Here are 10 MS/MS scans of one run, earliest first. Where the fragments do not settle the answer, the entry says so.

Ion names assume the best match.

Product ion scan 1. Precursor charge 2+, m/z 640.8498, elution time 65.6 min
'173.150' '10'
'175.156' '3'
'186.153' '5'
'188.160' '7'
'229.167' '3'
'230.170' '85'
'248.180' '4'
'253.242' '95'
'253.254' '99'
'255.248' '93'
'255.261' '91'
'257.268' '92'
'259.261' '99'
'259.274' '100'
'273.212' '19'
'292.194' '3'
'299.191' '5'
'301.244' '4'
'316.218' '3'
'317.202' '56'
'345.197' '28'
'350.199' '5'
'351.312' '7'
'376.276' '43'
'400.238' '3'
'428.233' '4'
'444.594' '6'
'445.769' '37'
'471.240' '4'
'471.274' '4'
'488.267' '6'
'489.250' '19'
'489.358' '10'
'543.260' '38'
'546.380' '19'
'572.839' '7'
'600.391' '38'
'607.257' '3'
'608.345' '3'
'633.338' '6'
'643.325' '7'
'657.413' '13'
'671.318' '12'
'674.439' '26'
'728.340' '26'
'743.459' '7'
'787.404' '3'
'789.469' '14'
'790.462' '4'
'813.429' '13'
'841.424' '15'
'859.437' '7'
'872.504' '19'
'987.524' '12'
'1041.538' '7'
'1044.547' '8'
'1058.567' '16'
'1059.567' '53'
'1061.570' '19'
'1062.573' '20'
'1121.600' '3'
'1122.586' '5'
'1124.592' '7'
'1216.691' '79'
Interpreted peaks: 376.276 y1, 489.358 y2, 546.380 y3, 674.439 y4, 789.469 y5, 345.197 b1, 607.257 b3, 657.413 y4-17, 872.504 y6-64, 428.233 b2-64, 543.260 b3-64, 671.318 b4-64, 728.340 b5-64, 841.424 b6-64, 317.202 a1, 230.170 tag ion
Top candidate: (tmt)-DM(ox)DQGIK(tmt)
Est. probability: 90%

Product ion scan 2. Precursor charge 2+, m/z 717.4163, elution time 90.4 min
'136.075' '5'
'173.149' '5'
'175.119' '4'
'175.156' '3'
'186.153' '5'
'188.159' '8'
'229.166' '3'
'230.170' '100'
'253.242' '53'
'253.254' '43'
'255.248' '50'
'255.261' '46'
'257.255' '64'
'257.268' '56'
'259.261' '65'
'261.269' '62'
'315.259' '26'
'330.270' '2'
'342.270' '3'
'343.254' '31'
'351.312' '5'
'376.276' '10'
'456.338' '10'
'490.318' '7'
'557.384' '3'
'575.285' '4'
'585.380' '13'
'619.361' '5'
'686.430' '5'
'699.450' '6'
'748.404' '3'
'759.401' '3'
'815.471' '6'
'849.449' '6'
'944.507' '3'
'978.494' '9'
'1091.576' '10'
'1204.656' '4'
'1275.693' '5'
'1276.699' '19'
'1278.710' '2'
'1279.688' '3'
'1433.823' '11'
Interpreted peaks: 376.276 y1, 490.318 y2, 619.361 y3, 748.404 y4, 849.449 y5, 978.494 y6, 1091.576 y7, 343.254 b1, 456.338 b2, 585.380 b3, 686.430 b4, 815.471 b5, 944.507 b6, 315.259 a1, 557.384 a3, 1433.823 prec, 230.170 tag ion
Top candidate: (tmt)-IIETEENK(tmt)
Est. probability: 99%

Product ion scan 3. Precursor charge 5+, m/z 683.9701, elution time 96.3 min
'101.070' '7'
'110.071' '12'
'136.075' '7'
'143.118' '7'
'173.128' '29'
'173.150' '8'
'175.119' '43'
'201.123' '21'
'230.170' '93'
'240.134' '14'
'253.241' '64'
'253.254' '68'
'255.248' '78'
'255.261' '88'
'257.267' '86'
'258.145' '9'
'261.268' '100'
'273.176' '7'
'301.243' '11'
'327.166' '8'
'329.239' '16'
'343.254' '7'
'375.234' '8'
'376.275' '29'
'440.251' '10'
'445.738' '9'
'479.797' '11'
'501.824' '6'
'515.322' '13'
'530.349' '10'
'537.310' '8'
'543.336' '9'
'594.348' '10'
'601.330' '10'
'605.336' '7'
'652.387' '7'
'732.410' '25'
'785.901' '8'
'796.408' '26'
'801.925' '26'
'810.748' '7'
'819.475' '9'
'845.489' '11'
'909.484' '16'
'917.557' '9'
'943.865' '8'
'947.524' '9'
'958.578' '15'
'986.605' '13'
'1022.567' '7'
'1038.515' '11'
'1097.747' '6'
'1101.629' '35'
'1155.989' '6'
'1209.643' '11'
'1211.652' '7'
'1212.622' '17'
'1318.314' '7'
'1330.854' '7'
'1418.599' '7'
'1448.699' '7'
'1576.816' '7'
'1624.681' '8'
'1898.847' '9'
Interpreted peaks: 175.119 y1, 375.234 y3, 601.330 y5, 958.578 y6, 479.797 y6^2, 537.310 y7^2, 605.336 y13^3, 810.748 y19^3, 329.239 b1, 986.605 b5, 1101.629 b6, 801.925 b11^2, 785.901 y11-17^2, 301.243 a1, 101.070 imm Q, 230.170 tag ion
Top candidate: (tmt)-VQGK(tmt)DDVTGEDLIQRDDDK(tmt)PETVR
Est. probability: 90%

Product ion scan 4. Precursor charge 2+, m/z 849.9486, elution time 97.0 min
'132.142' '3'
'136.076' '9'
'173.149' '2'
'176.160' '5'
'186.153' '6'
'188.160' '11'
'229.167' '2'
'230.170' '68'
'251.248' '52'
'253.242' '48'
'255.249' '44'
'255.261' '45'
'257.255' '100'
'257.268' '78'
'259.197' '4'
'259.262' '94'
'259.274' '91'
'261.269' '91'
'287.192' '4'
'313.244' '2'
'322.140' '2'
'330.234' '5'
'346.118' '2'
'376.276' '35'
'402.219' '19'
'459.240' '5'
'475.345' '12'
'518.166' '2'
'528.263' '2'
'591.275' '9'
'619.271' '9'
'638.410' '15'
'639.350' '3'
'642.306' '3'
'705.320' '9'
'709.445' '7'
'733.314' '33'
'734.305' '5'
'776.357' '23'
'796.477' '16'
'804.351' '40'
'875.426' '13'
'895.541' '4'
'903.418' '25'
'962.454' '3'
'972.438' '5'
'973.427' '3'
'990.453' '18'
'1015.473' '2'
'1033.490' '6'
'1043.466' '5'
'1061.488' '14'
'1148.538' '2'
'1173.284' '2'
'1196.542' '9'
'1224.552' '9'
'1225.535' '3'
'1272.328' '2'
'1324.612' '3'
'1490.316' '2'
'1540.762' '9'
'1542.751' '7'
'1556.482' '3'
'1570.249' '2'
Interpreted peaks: 376.276 y1, 475.345 y2, 638.410 y3, 709.445 y4, 796.477 y5, 895.541 y6, 287.192 b1, 402.219 b2, 459.240 b3, 619.271 b4, 733.314 b5, 804.351 b6, 903.418 b7, 990.453 b8, 1061.488 b9, 1224.552 b10, 972.438 b8-18, 973.427 b8-17, 259.197 a1, 591.275 a4, 705.320 a5, 776.357 a6, 875.426 a7, 962.454 a8, 1033.490 a9, 322.140 SAY internal, 346.118 C(cam)NA internal, 136.076 imm Y, 230.170 tag ion
Top candidate: (tmt)-GDGC(cam)NAVSAYVK(tmt)
Est. probability: 99%

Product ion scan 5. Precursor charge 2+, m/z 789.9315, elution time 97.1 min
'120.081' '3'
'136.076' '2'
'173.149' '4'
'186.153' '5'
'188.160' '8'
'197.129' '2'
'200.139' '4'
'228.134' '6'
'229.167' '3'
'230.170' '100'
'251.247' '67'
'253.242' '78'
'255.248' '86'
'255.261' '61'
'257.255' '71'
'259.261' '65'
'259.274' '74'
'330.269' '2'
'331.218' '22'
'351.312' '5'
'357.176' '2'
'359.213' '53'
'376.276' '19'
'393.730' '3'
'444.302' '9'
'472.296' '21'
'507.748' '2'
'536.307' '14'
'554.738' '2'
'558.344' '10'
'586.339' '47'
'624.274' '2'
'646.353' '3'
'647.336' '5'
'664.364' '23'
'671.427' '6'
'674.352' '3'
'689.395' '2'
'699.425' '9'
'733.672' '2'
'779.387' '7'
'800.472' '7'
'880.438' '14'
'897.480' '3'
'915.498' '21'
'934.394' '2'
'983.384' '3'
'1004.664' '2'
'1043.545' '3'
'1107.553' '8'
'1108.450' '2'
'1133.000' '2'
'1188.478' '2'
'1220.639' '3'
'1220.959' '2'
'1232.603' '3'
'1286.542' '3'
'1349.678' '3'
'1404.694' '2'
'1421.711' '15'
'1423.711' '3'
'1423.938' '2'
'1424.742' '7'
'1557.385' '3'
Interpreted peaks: 376.276 y1, 536.307 y2, 664.364 y3, 779.387 y4, 880.438 y5, 1220.639 y8, 359.213 b1, 472.296 b2, 586.339 b3, 699.425 b4, 800.472 b5, 915.498 b6, 1043.545 b7, 646.353 y3-18, 647.336 y3-17, 897.480 b6-18, 331.218 a1, 444.302 a2, 558.344 a3, 671.427 a4, 230.170 tag ion
Top candidate: (tmt)-ELNITDQC(cam)K(tmt)
Est. probability: 99%

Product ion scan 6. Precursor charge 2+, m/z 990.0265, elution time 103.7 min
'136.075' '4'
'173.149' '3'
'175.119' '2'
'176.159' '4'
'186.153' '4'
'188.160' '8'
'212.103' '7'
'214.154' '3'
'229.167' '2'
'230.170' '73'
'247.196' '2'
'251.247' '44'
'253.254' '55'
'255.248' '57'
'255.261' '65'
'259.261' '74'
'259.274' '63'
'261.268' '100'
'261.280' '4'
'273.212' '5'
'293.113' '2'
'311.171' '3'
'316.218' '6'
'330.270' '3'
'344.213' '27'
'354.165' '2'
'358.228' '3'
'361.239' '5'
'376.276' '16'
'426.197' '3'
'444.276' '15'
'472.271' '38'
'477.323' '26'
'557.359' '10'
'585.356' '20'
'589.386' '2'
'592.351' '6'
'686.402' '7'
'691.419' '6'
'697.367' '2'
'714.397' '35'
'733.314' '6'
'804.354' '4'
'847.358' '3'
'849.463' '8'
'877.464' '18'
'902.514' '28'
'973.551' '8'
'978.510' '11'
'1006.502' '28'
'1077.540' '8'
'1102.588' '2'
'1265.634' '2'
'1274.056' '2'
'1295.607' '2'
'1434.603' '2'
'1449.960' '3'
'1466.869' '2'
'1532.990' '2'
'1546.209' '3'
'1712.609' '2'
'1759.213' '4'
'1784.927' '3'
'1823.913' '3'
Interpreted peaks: 376.276 y1, 477.323 y2, 592.351 y3, 691.419 y4, 902.514 y6, 973.551 y7, 1102.588 y8, 344.213 b1, 472.271 b2, 585.356 b3, 714.397 b4, 877.464 b5, 1006.502 b6, 1077.540 b7, 697.367 b4-17, 316.218 a1, 444.276 a2, 557.359 a3, 686.402 a4, 849.463 a5, 978.510 a6, 311.171 PNV internal, 426.197 PNVD internal, 136.075 imm Y, 230.170 tag ion
Top candidate: (tmt)-NQLEYEAPNVDTK(tmt)
Est. probability: 99%

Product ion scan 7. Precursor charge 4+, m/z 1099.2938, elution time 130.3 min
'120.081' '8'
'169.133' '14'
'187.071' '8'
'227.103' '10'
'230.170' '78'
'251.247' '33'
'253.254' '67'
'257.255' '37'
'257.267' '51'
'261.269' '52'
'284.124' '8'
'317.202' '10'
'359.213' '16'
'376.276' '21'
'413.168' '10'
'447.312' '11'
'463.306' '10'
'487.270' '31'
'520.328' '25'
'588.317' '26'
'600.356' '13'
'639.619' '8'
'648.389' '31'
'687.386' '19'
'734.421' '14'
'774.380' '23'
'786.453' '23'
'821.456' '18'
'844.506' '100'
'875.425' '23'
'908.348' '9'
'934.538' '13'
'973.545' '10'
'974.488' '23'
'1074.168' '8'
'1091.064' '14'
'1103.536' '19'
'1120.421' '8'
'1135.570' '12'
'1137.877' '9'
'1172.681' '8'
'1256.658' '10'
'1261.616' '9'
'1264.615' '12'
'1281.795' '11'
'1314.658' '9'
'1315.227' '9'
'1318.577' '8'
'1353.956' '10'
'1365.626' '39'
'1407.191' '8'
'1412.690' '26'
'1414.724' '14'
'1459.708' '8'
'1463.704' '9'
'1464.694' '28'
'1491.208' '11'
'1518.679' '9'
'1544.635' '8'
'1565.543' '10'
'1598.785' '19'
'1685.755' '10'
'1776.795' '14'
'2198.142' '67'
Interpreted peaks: 376.276 y1, 463.306 y2, 520.328 y3, 648.389 y4, 844.506 y6, 973.545 y7, 487.270 y7^2, 1256.658 y10, 1414.724 y12, 317.202 b1, 588.317 b4, 774.380 b6, 875.425 b7, 974.488 b8, 1103.536 b9, 1365.626 b11, 1464.694 b12, 1314.658 y21-17^2, 1407.191 y23-18^2, 284.124 GPE internal, 413.168 PEGE internal, 120.081 imm F, 230.170 tag ion
Top candidate: (tmt)-SVGDGETVEFDVVEGEK(tmt)GNEAC(cam)NVTGPEGEPVQGSK(tmt)
Est. probability: 90%

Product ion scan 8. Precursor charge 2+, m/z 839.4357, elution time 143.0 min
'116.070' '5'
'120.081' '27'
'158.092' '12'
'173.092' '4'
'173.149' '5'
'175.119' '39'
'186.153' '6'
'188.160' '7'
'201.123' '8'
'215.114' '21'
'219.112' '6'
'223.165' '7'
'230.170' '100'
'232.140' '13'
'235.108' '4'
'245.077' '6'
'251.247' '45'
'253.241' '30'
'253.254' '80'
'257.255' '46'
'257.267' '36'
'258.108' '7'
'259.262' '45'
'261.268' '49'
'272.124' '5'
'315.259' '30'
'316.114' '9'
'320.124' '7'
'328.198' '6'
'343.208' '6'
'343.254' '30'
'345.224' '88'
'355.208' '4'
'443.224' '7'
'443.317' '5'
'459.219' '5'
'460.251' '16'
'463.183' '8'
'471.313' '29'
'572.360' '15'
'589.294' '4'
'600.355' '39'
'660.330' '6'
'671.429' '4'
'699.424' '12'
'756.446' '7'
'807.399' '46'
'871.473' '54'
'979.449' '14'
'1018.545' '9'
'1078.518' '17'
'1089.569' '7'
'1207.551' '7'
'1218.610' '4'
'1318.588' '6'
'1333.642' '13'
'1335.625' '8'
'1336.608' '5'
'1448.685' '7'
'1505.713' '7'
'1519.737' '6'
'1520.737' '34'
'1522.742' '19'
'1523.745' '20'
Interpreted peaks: 175.119 y1, 232.140 y2, 345.224 y3, 460.251 y4, 589.294 y5, 660.330 y6, 807.399 y7, 979.449 y9, 1078.518 y10, 1207.551 y11, 1335.625 y12, 343.254 b1, 471.313 b2, 600.355 b3, 699.424 b4, 756.446 b5, 871.473 b6, 1018.545 b7, 1089.569 b8, 1218.610 b9, 1333.642 b10, 158.092 y1-17, 215.114 y2-17, 328.198 y3-17, 443.224 y4-17, 1318.588 y12-17, 315.259 a1, 443.317 a2, 572.360 a3, 671.429 a4, 219.112 FA internal, 245.077 ED internal, 258.108 QE internal, 272.124 VGD internal, 316.114 AED internal, 320.124 GDF internal, 463.183 DFAE internal, 120.081 imm F, 230.170 tag ion
Top candidate: (tmt)-LQEVGDFAEDIGR
Est. probability: 99%

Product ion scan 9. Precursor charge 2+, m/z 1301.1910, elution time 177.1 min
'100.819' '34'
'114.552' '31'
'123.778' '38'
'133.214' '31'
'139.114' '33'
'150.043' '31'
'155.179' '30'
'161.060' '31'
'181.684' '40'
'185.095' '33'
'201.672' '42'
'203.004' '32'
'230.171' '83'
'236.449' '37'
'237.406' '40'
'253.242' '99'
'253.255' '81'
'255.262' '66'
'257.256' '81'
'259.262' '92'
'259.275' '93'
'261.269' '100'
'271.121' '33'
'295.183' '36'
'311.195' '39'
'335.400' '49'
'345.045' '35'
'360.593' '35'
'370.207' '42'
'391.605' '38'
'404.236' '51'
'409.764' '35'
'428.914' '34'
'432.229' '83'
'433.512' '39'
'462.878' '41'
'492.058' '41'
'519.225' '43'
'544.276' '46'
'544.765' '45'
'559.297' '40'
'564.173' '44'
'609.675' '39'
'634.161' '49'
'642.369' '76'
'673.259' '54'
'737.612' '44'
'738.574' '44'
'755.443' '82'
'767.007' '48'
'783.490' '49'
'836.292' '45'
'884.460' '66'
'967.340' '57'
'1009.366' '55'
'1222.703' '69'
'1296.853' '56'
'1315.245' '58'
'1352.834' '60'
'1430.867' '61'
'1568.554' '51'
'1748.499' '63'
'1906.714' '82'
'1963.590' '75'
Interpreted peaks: 884.460 y5, 432.229 b2, 642.369 b4, 755.443 b5, 404.236 a2, 230.171 tag ion
Top candidate: (tmt)-DSPLLTDQYLQTIEDTYK(tmt)
Est. probability: 60%

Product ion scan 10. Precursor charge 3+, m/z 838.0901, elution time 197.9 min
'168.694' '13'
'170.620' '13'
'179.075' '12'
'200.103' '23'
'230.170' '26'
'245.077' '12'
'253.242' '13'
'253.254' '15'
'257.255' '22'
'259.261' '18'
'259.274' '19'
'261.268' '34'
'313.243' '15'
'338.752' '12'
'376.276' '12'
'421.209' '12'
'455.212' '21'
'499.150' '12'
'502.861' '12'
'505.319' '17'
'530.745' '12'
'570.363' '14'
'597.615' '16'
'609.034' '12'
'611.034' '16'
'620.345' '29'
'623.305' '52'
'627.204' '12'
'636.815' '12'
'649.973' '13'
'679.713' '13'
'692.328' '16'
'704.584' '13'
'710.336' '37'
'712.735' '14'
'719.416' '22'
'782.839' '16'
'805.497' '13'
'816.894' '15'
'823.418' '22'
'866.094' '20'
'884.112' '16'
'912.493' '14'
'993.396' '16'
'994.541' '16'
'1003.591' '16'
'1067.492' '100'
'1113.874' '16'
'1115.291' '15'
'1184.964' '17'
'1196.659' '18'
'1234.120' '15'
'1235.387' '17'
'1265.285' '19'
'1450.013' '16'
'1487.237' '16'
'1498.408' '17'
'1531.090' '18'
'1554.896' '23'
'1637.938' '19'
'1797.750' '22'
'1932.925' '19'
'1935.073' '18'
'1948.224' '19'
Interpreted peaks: 376.276 y1, 505.319 y2, 620.345 y3, 719.416 y4, 623.305 b3, 710.336 b4, 823.418 b5, 1067.492 b7, 692.328 b4-18, 230.170 tag ion
Top candidate: (tmt)-MFDSIEDIVAQADEVDEK(tmt)
Est. probability: 90%

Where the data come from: The sample material stems from Mytilus galloprovincialis. Sample conditions: material: oocytes; multiplexed conditions: seawater control, DMSO 1.5 M, ethylene glycol 1.5 M, each cryoprotectant with flash freezing or monitored slow freezing; fraction: 3. The proteins were cleaved with trypsin. Source instrument: LTQ Orbitrap Elite.